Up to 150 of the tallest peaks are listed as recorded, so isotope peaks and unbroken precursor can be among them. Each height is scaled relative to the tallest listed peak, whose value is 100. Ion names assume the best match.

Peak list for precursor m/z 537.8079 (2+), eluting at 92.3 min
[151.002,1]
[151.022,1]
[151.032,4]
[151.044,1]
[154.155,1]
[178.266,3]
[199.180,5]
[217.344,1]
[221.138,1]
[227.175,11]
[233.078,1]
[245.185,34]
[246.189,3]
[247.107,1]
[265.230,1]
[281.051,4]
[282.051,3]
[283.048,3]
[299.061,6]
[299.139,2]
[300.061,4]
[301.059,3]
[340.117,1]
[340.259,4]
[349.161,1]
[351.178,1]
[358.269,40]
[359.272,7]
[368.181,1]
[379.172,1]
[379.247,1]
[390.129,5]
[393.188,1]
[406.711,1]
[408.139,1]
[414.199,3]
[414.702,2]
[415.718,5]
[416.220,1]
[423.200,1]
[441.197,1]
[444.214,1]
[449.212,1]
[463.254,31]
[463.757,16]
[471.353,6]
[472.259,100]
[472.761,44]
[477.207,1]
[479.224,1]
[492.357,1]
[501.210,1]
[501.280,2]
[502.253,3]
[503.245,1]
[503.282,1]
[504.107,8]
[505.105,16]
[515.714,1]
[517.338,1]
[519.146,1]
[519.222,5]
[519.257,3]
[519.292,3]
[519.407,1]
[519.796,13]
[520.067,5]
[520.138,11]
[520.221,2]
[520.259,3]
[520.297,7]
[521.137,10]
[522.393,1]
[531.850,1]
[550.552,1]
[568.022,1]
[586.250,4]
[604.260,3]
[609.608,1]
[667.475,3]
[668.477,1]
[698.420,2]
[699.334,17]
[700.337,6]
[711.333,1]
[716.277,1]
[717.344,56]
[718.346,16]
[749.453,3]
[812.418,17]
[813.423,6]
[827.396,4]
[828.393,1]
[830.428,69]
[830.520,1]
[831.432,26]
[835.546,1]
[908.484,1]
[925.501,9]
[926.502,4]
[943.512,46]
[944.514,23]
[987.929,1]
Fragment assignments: 245.19 y2 | 358.27 y3 | 471.35 y4 | 667.48 y6 | 408.14 b3 | 604.26 b5 | 717.34 b6 | 830.43 b7 | 943.51 b8 | 227.18 y2-18 | 340.26 y3-18 | 390.13 b3-18 | 586.25 b5-18 | 699.33 b6-18 | 812.42 b7-18 | 925.50 b8-18 | 246.19 y2 iso1 | 359.27 y3 iso1 | 668.48 y6 iso1 | 700.34 b6-18 iso1 | 718.35 b6 iso1 | 813.42 b7-18 iso1 | 831.43 b7 iso1 | 926.50 b8-18 iso1 | 944.51 b8 iso1
Sequence: EYDPVIILI
Probability correct: 0.99
Not ruled out: n/a
PTMs: none
Formula: C52H83N9O15
Calculated mass: 1073.6009 Da
Precursor mass error: +0.4 ppm
Cleavages seen: 5 of 8
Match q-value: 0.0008
Protein: Protein ARV1 (ARV1, Q9H2C2)
Protein positions: 70-78
Taxon: Homo sapiens
Order not shown by the fragments: E1-D3, P4-V5

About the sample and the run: The sample is from Homo sapiens. Experimental condition: extract: HLA ligand immunoaffinity purification; method: Orbitrap Fusion Lumos DDA. Peptides analyzed as is, no protease digest. Fragmentation used: CID.